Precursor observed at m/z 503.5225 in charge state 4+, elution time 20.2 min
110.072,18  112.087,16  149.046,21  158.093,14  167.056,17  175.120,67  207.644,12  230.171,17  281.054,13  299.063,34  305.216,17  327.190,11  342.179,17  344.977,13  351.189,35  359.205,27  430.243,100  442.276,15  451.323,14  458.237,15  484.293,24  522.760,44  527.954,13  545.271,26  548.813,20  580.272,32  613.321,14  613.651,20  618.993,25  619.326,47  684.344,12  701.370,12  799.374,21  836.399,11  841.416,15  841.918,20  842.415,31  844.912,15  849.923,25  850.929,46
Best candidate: [TMTpro]-K[TMTpro]DDEVDRDAPSR
How sure: 0.90
Modifications: a TMTpro tag on the N-terminus and a TMTpro tag on K1
Formula: C71[13C]14H141N21[15N]4O30
Monoisotopic mass: 2010.0627 Da
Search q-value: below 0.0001
Protein match: Inositol 1,4,5-trisphosphate-gated calcium channel ITPR1 (Itpr1, P11881)
Organism: Mus musculus
Precursor neutral mass: 2010.061 Da
Order not shown by the fragments: K1-D2, V5-D6, P10-S11
What each peak is:
110.072,18[unknown]  112.087,16[imm. R-NH3]  149.046,21[unknown]  158.093,14[y1-NH3]  167.056,17[unknown]  175.120,67[y1]  207.644,12[unknown]  230.171,17[unknown]  281.054,13[unknown]  299.063,34[unknown]  305.216,17[tag ion]  327.190,11[unknown]  342.179,17[y3-NH3]  344.977,13[unknown]  351.189,35[y6²⁺]  359.205,27[y3]  430.243,100[y4]  442.276,15[unknown]  451.323,14[unknown]  458.237,15[y8²⁺]  484.293,24[b3²⁺]  522.760,44[y9²⁺]  527.954,13[b8³⁺]  545.271,26[y5]  548.813,20[b4²⁺]  580.272,32[y10²⁺]  613.321,14[unknown]  613.651,20[unknown]  618.993,25[unknown]  619.326,47[unknown]  684.344,12[y6-NH3]  701.370,12[y6]  799.374,21[y7-NH3]  836.399,11[unknown]  841.416,15[unknown]  841.918,20[unknown]  842.415,31[unknown]  844.912,15[unknown]  849.923,25[unknown]  850.929,46[unknown]

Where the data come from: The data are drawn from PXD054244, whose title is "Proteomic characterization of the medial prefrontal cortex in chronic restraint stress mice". The specimen is from Mus musculus. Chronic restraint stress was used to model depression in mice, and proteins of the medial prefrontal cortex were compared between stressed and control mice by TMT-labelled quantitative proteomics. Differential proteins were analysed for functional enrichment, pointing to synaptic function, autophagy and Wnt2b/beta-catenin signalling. The peptides result from digestion with trypsin. Analysis was carried out on Orbitrap Fusion Lumos.